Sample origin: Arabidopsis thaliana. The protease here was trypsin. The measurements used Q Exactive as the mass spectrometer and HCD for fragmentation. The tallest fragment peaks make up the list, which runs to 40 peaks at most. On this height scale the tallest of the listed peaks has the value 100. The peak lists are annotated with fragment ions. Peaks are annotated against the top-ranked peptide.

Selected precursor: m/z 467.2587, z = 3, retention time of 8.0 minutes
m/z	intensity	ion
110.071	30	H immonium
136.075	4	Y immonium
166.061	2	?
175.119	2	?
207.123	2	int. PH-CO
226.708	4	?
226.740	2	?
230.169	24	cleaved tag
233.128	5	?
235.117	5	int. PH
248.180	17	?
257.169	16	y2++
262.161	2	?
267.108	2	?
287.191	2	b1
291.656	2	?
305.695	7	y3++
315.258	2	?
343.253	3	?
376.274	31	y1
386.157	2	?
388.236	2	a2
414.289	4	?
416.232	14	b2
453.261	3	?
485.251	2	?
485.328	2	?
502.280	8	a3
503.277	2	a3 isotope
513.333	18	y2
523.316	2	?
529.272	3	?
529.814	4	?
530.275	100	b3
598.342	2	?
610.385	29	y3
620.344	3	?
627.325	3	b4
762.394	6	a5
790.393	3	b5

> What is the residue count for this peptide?
A total of 8 residues.

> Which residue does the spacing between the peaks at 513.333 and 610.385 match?
Delta = 97.052; match: proline (P) (residue mass 97.053).

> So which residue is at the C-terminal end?
Lysine (K).

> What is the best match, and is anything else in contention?
[+229.1629]-GENPYPHK[+229.1629]
Probability correct: 0.99

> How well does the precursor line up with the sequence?
The expected m/z is 467.2627, making the error -8.5 ppm.